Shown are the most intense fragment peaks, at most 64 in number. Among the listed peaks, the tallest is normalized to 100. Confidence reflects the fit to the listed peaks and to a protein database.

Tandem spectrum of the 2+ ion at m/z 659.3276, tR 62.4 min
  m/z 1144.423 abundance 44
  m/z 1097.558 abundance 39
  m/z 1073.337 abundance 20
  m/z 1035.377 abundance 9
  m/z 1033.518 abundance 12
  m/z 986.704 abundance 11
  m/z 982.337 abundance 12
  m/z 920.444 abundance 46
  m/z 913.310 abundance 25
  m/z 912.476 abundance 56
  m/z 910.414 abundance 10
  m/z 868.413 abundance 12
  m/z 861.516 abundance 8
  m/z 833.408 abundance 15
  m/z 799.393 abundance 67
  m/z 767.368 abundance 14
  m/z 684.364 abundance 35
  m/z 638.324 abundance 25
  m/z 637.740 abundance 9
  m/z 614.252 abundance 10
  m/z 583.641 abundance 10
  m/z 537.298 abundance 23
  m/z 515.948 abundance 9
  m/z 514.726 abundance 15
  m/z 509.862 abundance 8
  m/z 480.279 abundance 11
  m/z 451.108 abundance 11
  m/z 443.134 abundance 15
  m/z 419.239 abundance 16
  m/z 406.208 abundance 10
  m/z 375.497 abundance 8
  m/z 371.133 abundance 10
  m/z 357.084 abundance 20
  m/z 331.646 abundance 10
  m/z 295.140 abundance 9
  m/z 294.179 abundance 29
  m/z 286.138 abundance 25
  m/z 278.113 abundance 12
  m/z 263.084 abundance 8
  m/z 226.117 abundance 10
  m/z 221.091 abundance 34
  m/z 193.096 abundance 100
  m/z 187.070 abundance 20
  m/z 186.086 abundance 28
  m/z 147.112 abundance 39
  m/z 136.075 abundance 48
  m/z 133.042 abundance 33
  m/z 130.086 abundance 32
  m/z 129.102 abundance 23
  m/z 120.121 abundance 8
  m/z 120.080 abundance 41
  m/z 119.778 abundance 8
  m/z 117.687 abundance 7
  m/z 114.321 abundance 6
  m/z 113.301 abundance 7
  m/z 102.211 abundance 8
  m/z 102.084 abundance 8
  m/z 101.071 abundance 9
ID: GYGQLDFGSVFK, 99%
Calculated monoisotopic mass: 1316.6401 Da; Mass error: +0.4 ppm; Cleavages seen: 9 of 11; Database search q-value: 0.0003; Source protein: 3-hydroxyisobutyrate dehydrogenase (LOC116288581, A0A6P8H7F7); Precursor neutral mass: 1316.641 Da; Order taken from the database: G1-Y2, S9-V10
Assignments: 147.112 is y1, 294.179 is y2, 480.279 is y4, 537.298 is y5, 684.364 is y6, 799.393 is y7, 912.476 is y8, 1097.558 is y10, 221.091 is b2, 278.113 is b3, 129.102 is y1-H2O, 130.086 is y1-NH3, 193.096 is a2, 186.086 is int GQ, 101.071 is imm(Q), 120.080 is imm(F), 136.075 is imm(Y)

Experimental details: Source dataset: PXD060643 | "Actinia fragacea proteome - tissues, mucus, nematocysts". The biological source of the sample is Actinia fragacea. Experimental condition: extract: SDT buffer protein extract, trypsin digest. Protein digestion was performed with trypsin. The spectra were recorded on Q Exactive HF.